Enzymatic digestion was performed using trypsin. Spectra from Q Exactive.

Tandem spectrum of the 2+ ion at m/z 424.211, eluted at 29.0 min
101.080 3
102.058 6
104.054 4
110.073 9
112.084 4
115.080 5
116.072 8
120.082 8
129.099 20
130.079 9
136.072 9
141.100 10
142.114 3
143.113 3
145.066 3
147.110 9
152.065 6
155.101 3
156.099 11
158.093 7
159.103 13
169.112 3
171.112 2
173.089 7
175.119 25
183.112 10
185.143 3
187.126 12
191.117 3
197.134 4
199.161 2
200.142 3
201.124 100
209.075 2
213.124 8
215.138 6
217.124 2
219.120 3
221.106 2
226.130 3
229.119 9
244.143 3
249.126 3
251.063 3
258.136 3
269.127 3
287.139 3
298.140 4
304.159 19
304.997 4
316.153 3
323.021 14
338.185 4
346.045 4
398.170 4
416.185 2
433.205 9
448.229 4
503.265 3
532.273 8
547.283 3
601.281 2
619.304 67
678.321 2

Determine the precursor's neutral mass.
846.407 Da [(m/z − 1.00728) × 2].

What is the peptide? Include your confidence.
{"DISVEER": 0.95}

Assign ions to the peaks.
158.093  y1-NH3
175.119  y1
201.124  a2
229.119  b2
287.139  y2-NH3
298.140  b3-H2O
304.159  y2
316.153  b3
433.205  y3
532.273  y4
619.304  y5